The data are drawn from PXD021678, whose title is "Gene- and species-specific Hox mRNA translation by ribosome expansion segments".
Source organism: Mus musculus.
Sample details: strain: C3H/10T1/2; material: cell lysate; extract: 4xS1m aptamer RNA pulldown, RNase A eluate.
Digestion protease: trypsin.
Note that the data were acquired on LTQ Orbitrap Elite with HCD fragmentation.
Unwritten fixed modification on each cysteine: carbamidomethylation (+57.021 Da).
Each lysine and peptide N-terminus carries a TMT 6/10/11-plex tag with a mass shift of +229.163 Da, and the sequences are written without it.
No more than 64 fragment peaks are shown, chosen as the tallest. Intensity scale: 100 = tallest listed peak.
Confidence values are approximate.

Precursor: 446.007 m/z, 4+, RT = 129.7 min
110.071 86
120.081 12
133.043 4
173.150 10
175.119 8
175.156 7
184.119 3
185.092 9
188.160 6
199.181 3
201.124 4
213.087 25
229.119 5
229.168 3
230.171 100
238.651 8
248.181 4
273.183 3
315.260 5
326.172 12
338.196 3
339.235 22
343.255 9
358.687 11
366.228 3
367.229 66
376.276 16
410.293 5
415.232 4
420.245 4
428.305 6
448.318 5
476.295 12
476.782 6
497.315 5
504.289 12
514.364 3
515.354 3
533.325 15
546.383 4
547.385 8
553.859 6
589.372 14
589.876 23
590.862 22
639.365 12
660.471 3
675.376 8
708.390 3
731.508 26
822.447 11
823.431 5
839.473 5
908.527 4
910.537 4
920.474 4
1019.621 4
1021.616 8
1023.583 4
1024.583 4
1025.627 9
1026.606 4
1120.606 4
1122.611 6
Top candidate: HHPDLIFCRK (confident)
Modifications: only the fixed ones
Molecular formula: C75[13C]8H131N21[15N]2O18S
Bond coverage: 6 of 9
From protein: PHD finger-like domain-containing protein 5A (Phf5a, P83870)
Taxon: Mus musculus
Stretches of unproven order: P3-D4, F7-R9
Peak identities: 376.276 [y1 +K]; 839.473 [y4 +FCR]; 420.245 [y4++]; 476.782 [y5++ +I]; 533.325 [y6++ +L]; 639.365 [y8++ +PD]; 367.229 [b1 +H]; 184.119 [b1++]; 504.289 [b2 +H]; 358.687 [b4++ +PD]; 415.232 [b5++ +L]; 514.364 [y2-H2O]; 515.354 [y2-NH3]; 675.376 [y3-NH3]; 338.196 [y3-NH3++]; 822.447 [y4-NH3]; 339.235 [a1]; 476.295 [a2]; 185.092 [int PD-CO]; 201.124 [int DL-CO]; 213.087 [int PD]; 229.119 [int DL]; 326.172 [int PDL]; 110.071 [imm H]; 120.081 [imm F]; 133.043 [imm C(cam)]; 230.171 [tag ion]